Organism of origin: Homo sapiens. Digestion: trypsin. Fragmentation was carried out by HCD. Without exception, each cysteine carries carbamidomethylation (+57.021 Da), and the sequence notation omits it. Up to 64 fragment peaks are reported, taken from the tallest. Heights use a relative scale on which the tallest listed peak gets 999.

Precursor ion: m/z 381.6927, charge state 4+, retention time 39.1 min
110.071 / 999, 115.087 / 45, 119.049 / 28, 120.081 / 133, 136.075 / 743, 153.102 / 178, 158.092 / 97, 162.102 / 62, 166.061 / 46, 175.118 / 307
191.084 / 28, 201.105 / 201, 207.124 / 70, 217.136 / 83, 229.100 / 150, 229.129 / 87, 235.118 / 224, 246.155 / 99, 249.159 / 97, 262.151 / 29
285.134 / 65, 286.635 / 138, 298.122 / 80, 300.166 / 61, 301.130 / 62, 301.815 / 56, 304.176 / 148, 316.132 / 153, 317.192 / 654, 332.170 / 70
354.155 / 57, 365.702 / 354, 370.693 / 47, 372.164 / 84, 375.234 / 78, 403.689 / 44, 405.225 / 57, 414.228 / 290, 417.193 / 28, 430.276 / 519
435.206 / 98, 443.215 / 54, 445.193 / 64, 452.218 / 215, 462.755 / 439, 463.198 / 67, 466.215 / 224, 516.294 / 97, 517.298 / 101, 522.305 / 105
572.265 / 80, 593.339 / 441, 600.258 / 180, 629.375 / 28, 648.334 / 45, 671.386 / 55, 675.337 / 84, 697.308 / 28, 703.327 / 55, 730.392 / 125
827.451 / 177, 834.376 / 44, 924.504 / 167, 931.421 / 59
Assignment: PMSFHPPHYLAAR
Confidence in the match: 99%
Alternative assignments: none found
Modified residues: none
Molecular formula: C71H102N20O16S
Precursor mass error: -5.7 ppm
Taxon: Homo sapiens
Peak assignments: 110.071 Imm-H, 120.081 Imm-F, 136.075 Imm-Y, 158.092 y1-17, 175.118 y1, 201.105 a2, 207.124 int(HP-28), 229.100 b2, 229.129 y2-17, 235.118 int(HP), 246.155 y2, 285.134 int(FH), 298.122 b3-18, 300.166 y3-17, 301.130 int(HY), 316.132 b3, 317.192 y3, 332.170 int(HPP), 354.155 int(SFH-18), 365.702 y6^2+, 372.164 int(SFH), 414.228 y7^2+, 430.276 y4, 435.206 a4, 445.193 b4-18, 462.755 y8^2+, 463.198 b4, 466.215 b8^2+, 572.265 a5, 593.339 y5, 600.258 b5, 648.334 y11^2+, 697.308 b6, 730.392 y6, 827.451 y7, 924.504 y8, 931.421 b8